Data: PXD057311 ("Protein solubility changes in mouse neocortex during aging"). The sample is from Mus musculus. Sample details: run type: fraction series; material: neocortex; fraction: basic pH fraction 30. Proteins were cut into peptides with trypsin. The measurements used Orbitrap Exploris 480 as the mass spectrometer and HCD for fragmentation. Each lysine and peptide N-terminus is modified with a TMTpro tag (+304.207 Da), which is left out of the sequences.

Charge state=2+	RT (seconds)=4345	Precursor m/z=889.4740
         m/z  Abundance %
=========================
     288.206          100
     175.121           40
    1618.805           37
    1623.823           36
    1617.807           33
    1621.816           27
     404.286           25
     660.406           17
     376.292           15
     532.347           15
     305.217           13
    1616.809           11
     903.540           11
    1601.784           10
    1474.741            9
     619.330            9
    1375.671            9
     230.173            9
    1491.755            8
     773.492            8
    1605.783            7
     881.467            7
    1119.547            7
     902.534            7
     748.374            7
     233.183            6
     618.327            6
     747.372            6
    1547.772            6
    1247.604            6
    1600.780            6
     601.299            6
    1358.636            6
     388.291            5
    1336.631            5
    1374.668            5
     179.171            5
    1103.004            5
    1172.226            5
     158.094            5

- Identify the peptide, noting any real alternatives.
  VQQLEEENTDLR
Match probability: 0.99

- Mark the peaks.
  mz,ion
175.121,y1 +R
288.206,y2 +L
618.327,y5 +NTD
747.372,y6 +E
1374.668,y11
404.286,b1 +V
532.347,b2 +Q
660.406,b3 +Q
773.492,b4 +L
902.534,b5 +E
158.094,y1-NH3
601.299,y5-NH3
376.292,a1
305.217,whole tag
1375.671,y11 iso1